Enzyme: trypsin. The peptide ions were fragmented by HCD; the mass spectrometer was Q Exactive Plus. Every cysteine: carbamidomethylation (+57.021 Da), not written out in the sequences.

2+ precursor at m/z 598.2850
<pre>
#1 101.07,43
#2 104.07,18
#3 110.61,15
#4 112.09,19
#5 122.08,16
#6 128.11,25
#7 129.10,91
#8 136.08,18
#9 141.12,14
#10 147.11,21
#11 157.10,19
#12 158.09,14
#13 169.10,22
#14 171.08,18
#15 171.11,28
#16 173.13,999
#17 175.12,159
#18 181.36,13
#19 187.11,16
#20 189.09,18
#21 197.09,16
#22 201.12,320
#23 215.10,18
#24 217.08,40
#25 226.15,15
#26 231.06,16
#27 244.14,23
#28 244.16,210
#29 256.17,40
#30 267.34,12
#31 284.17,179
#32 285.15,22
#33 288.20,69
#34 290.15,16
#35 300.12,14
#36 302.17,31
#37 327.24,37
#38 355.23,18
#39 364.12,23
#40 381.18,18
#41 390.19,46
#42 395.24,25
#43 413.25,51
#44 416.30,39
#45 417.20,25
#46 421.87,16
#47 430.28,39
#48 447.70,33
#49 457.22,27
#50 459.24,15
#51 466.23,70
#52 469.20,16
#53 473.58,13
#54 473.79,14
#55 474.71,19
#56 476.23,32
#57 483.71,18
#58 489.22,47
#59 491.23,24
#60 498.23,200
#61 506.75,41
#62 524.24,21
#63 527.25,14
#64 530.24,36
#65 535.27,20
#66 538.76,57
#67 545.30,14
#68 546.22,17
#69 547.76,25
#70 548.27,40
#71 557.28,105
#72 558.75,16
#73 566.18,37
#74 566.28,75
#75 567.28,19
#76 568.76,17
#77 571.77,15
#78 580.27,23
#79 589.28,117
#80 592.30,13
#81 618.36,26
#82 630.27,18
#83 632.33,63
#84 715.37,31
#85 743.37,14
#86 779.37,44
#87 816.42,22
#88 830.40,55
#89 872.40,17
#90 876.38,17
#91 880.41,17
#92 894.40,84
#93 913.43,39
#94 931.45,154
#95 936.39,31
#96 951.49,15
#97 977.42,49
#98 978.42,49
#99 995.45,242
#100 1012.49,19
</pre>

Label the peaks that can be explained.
{"immonium Q": 101.07, "immonium R-NH3": 112.09, "y1-NH3": 158.09, "a2": 173.13, "y1": 175.12, "internal TD-CO": 189.09, "b2": 201.12, "internal TD": 217.08, "y2": 288.20, "b3": 302.17, "internal TDM[Oxidation]": 364.12, "y6-H2O^2+": 381.18, "y6^2+": 390.19, "b4": 417.20, "y7^2+": 447.70, "y8-CH4SO^2+": 466.23, "y8-H2O^2+": 489.22, "y8^2+": 498.23, "y9-H2O^2+": 538.76, "y4": 545.30, "b5-H2O": 546.22, "y9^2+": 547.76, "precursor-CH4SO^2+": 566.28, "precursor-H2O^2+": 589.28, "y5": 632.33, "y6-CH4SO": 715.37, "y6": 779.37, "y7-CH4SO": 830.40, "y7-H2O": 876.38, "y7": 894.40, "y8-CH4SO": 931.45, "y8-NH3": 978.42, "y8": 995.45}

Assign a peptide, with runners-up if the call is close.
TVTDM[Oxidation]SEQLR - confident

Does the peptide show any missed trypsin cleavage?
There are none.

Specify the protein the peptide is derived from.
Uncharacterized protein (MARPO_0193s0017, A0A2R6W128), residues 221 to 230.

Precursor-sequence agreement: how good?
By calculation the m/z is 598.2848, which means an error of +0.3 ppm.

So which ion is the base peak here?
Peak m/z 173.13 -> a2: the first 2 residues (TV), charge 1+, minus CO.